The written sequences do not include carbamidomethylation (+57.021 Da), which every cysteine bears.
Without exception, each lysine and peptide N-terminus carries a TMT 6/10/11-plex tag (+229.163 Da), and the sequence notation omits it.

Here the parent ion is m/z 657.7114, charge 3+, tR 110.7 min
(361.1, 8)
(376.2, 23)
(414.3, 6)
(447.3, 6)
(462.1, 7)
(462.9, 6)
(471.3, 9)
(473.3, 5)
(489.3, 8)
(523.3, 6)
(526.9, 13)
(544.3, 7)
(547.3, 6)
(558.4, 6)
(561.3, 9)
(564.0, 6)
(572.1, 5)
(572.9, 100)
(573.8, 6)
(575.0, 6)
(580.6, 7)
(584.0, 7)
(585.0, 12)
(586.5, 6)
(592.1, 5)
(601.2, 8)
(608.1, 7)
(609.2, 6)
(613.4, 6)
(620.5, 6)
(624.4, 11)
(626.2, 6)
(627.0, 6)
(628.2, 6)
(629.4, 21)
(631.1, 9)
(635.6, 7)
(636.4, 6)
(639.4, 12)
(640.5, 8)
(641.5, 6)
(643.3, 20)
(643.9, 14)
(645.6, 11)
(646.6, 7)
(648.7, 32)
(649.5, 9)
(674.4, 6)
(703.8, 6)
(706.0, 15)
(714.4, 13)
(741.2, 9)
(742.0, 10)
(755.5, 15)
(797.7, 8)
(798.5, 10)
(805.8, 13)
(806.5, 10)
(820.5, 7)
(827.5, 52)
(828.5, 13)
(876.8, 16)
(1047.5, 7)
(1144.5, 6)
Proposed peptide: ELIELPPFEIVTGER (prob. 99%)
Mods: only the fixed ones
Chemical formula: C88[13C]4H148N19[15N]O27
Calculated mass: 1970.0927 Da
Intensity explained: 42%
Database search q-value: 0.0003
Protein's organism: Homo sapiens
Order not fixed by the main ion series: E1-E4, P7-F8, G13-R15
Matched peaks:
361.1	y3
462.1	y4
544.3	y5-NH3
561.3	y5
572.9	y10^2
585.0	b8^2
629.4	y11^2
674.4	y6
706.0	b10^2
714.4	b4
755.5	b11^2
805.8	b12^2
827.5	b5
828.5	b5 iso1
1047.5	y9
1144.5	y10

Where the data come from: Sampled organism(s): Homo sapiens. Sample conditions: material: formalin-fixed paraffin-embedded tumour tissue; clinical group: soft tissue sarcoma; mixed: 10 sarcoma patient samples plus pooled reference; fraction: high-pH fraction 04. Cleavage enzyme: trypsin. Spectra from Orbitrap Fusion Lumos, fragmentation method CID. Fragment tolerance: 0.5 m/z.